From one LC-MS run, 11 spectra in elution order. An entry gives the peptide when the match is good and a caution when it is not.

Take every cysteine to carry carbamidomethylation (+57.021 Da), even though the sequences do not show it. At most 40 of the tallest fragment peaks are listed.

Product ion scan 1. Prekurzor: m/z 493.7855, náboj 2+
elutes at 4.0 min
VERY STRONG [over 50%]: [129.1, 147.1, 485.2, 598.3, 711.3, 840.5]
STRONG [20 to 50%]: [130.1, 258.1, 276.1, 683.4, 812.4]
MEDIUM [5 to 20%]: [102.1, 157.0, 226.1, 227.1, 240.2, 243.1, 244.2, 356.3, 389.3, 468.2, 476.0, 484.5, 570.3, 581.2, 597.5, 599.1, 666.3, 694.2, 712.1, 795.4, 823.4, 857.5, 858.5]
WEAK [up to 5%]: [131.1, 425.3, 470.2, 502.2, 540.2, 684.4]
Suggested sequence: RQAELLEK
P(correct): 85%
Runners-up: something else 15%
Modified residues: none; Calculated mass: 985.5556 Da; Bond coverage: 5 of 7; Observed mass: 985.556 Da
Interpreted peaks: b5 at 598.3; b6 at 711.3; b7 at 840.5; y1 at 147.1; a1 at 129.1; y2-H2O at 258.1; y2 at 276.1; a5 at 570.3; b5-NH3 at 581.2; parent-H2O^2 at 484.5; b3 at 356.3; y3 at 389.3; b7-NH3 at 823.4; b4-NH3 at 468.2; y4 at 502.2

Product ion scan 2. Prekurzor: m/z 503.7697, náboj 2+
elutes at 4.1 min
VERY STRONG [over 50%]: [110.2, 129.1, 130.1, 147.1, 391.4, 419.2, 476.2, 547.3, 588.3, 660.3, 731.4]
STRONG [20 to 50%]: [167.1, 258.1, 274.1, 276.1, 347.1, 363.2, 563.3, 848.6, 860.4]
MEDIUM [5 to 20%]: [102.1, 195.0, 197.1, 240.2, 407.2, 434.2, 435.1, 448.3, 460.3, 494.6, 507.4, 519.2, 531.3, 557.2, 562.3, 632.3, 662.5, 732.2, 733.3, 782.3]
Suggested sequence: LSGSWGSGKK
P(correct): 99%
Modified residues: none; Calculated mass: 1005.5243 Da; Bond coverage: 5 of 9; Observed mass: 1005.525 Da
Interpreted peaks: y5 at 476.2; y1-H2O at 129.1; y1 at 147.1; b6 at 588.3; y4 at 419.2; b3 at 258.1; b9 at 860.4; y6 at 662.5; b3-H2O at 240.2; b5 at 531.3

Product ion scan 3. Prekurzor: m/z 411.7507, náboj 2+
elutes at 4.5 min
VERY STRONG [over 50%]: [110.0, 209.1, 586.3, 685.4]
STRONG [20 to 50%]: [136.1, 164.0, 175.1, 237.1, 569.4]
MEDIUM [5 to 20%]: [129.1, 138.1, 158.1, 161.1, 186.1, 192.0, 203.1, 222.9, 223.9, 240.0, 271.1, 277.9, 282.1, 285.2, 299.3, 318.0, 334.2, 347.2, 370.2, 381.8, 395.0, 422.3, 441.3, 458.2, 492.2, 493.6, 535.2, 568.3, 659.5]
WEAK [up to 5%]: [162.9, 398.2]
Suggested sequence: HVQGILR
P(correct): 95%
Modified residues: none; Calculated mass: 821.4872 Da; Bond coverage: 6 of 6; Observed mass: 821.487 Da
Interpreted peaks: y5 at 586.3; a2 at 209.1; y6 at 685.4; b2 at 237.1; y1 at 175.1; y5-NH3 at 569.4; b3-H2O at 347.2; y2-NH3 at 271.1; y4 at 458.2; y1-NH3 at 158.1; b4 at 422.3; b5 at 535.2; y4-NH3 at 441.3

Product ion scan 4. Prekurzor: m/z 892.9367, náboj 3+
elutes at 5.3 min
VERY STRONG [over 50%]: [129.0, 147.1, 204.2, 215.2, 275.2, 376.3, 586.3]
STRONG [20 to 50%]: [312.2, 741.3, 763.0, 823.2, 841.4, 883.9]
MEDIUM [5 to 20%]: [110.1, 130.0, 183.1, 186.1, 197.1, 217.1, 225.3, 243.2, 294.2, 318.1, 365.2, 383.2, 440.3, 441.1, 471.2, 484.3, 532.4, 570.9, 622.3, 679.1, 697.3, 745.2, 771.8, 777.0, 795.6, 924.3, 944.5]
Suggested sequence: no peptide assigned
Observed mass: 2675.788 Da

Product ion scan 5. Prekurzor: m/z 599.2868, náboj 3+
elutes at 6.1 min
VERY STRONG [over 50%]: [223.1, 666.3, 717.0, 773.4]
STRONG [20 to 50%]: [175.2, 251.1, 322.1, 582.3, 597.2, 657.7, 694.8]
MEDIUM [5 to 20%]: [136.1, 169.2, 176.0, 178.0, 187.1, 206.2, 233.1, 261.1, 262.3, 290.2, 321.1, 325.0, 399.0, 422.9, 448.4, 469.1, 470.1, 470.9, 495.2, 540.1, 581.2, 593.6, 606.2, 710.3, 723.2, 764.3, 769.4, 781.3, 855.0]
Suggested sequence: SYLTPVRDEESESQR
P(correct): 90%
Modified residues: none; Calculated mass: 1794.8384 Da; Bond coverage: 6 of 14; Observed mass: 1794.839 Da
Interpreted peaks: y13^2 at 773.4; a2 at 223.1; y11^2 at 666.3; y12^2 at 717.0; b2 at 251.1; y1 at 175.2; b12-H2O^2 at 694.8; parent-H2O^3 at 593.6; imm. Y at 136.1; y13-H2O^2 at 764.3; y5 at 606.2; b2-H2O or b4^2 at 233.1; y14^2 at 855.0

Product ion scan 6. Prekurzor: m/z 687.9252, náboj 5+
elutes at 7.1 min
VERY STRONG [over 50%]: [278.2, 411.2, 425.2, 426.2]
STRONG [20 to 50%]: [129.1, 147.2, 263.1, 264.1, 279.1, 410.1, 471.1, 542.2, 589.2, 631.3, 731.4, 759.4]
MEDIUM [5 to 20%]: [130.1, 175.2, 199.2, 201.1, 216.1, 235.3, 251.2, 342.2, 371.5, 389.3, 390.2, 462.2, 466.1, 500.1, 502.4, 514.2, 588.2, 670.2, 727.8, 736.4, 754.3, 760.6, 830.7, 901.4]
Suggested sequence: EVSKPTEPDEHEAKADNEPSCSPAAQELLTR
P(correct): 90%
Modified residues: only the fixed ones; Calculated mass: 3434.5896 Da; Bond coverage: 8 of 30; Observed mass: 3434.590 Da
Interpreted peaks: y5 at 631.3; y6 at 759.4; y7 at 830.7; y4 at 502.4; y1 at 175.2; a2 at 201.1; y8 at 901.4; y3 at 389.3; y9^2 at 500.1

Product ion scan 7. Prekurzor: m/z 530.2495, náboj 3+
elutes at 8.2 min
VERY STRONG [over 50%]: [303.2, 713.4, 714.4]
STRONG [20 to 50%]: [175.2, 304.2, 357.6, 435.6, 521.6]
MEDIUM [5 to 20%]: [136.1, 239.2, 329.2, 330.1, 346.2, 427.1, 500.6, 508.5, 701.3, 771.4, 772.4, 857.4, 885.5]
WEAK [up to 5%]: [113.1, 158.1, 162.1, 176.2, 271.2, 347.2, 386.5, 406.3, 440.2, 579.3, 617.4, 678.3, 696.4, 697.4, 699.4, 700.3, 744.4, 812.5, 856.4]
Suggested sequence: CVSPEFRPCSPPR
P(correct): 70%
Runners-up: something else 30%
Observed mass: 1587.727 Da
Interpreted peaks: y12^2 at 714.4; y6 at 713.4; y1 at 175.2; y7^2 at 435.6; y6^2 at 357.6; b3-H2O at 329.2; y8^2 at 508.5; y1-NH3 at 158.1; y6-NH3 at 696.4

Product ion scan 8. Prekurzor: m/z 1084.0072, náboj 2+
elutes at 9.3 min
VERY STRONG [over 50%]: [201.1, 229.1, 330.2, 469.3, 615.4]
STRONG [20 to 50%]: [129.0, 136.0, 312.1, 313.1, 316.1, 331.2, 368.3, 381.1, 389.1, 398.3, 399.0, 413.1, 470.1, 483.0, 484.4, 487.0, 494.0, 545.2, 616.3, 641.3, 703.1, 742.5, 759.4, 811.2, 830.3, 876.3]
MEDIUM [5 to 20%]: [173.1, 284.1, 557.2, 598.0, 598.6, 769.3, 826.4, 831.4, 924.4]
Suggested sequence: DLTSLETTSEMEAGSPENKK
P(correct): 90%
Modified residues: none; Calculated mass: 2165.9998 Da; Bond coverage: 5 of 19; Observed mass: 2166.000 Da
Interpreted peaks: y5 at 615.4; a2 at 201.1; b2 at 229.1; b3 at 330.2; b3-H2O at 312.1; y8 at 830.3; y5 iso1 at 616.3; y7 at 759.4; y3 or a4 at 389.1; y1-H2O at 129.0; b6-H2O at 641.3; b7-H2O or y7-NH3 at 742.5; y8 iso1 at 831.4

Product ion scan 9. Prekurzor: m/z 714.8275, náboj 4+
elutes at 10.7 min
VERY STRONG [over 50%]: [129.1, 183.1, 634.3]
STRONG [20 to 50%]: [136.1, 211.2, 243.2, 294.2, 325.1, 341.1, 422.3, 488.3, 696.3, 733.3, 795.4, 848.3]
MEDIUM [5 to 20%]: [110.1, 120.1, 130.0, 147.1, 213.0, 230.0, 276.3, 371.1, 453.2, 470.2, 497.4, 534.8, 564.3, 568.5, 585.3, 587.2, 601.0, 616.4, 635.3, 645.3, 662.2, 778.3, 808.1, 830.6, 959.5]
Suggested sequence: QM(+15.99)LAQGYPAYTTSCAWLGYSDDTLK
P(correct): 60%
Runners-up: something else 40%
Observed mass: 2855.281 Da
Interpreted peaks: y1-H2O at 129.1; imm. Y at 136.1; y2-NH3 at 243.2; b8^2 at 453.2; y1 at 147.1; b7 at 808.1; b9-NH3 at 959.5; b2 at 276.3; b15^2 at 830.6; b6 at 645.3; b12-H2O^2 at 662.2; b3-H2O at 371.1

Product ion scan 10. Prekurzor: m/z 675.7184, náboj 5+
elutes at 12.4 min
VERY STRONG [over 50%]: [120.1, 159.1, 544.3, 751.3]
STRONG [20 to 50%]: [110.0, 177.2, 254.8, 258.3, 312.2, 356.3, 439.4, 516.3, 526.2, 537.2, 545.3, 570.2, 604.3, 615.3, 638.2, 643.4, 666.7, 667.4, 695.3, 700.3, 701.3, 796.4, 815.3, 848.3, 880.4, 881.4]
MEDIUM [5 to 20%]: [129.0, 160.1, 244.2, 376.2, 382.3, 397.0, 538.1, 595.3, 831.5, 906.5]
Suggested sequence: RVNSSVGFSVLQHTSNDPYCFVEFYEHR
P(correct): 90%
Modified residues: only the fixed ones; Calculated mass: 3373.5575 Da; Bond coverage: 9 of 27; Observed mass: 3373.556 Da
Interpreted peaks: imm. F at 120.1; b5 at 544.3; y5 at 751.3; b5-H2O at 526.2; y6 at 880.4; b6 at 643.4; imm. H at 110.0; y16^3 at 701.3; b5 iso1 at 545.3; b7 at 700.3; a5 at 516.3; y4 at 604.3; y2 at 312.2; y6 iso1 at 881.4; y12^2 at 831.5; y5^2 at 376.2

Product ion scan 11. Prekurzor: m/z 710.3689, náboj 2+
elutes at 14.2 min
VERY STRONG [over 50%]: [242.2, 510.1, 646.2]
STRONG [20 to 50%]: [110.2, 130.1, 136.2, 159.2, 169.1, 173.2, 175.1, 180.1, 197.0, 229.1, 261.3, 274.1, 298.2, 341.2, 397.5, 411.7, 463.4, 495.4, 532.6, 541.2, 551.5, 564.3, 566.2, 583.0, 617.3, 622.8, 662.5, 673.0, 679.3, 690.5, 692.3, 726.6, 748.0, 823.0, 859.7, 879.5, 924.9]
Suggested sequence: no peptide assigned
Observed mass: 1418.723 Da

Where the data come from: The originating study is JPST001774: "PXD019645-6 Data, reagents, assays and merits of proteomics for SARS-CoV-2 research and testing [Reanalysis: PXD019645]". Cell line lysates digested to peptides, analysed on an Orbitrap Fusion Lumos; includes stable isotope labelled and PRM assays; these runs are reprocessed search results. Peptides were generated by digestion with trypsin. Recorded on Orbitrap Fusion Lumos. Fragment tolerance: 0.5 m/z.